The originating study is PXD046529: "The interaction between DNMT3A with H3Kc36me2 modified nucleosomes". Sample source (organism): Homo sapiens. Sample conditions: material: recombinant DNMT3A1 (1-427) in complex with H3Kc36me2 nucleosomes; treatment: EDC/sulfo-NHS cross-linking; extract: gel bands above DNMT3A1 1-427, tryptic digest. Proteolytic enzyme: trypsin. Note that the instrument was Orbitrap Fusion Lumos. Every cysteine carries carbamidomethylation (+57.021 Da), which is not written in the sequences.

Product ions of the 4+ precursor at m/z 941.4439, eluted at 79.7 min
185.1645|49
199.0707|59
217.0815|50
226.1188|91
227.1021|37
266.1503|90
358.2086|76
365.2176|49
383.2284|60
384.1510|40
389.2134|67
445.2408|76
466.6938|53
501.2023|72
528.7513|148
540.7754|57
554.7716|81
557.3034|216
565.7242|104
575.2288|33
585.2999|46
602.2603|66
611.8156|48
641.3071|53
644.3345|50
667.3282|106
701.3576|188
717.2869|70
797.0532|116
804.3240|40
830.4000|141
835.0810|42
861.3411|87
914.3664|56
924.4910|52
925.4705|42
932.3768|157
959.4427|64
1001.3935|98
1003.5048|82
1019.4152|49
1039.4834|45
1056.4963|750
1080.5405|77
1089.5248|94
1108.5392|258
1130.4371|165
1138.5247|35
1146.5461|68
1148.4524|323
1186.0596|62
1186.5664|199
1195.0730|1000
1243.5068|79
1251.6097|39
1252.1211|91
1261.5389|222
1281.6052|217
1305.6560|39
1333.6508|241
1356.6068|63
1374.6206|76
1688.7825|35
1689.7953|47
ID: SPSMAQDSGASELLPNGDLEKRSE(-h2o)PQPEEGSPAGGQK
Assignment confidence: speculative, 35%
Also possible: SPSMAQDSGASELLPNGDLE(-h2o)KRSEPQPEEGSPAGGQK (speculative, 20%); SPSMAQDSGASELLPNGDLEKRS(-h2o)EPQPEEGSPAGGQK (speculative, 15%)
The fragments leave the site open.
Precursor neutral mass: 3761.746 Da
Matched peaks, assuming the first: 389.2134 is y4, 557.3034 is y6, 644.3345 is y7, 701.3576 is y8, 830.4000 is y9, 959.4427 is y10, 1056.4963 is y11, 528.7513 is y11(2+), 1281.6052 is y13, 641.3071 is y13(2+), 1003.5048 is y19(2+), 1089.5248 is y21(2+), 1146.5461 is y22(2+), 1195.0730 is y23(2+), 797.0532 is y23(3+), 1251.6097 is y24(2+), 602.2603 is b6, 717.2869 is b7, 804.3240 is b8, 861.3411 is b9, 932.3768 is b10, 1019.4152 is b11, 1148.4524 is b12, 1261.5389 is b13, 1374.6206 is b14, 1186.0596 is b23(2+), 1186.5664 is y23-NH3(2+), 914.3664 is b10-H2O, 1001.3935 is b11-H2O, 1130.4371 is b12-H2O, 1356.6068 is b14-H2O, 199.0707 is int SE(-h2o), 217.0815 is int SE, 226.1188 is int PQ, 227.1021 is int PE, 384.1510 is int PNGD, 1252.1211 is y24(2+) M+1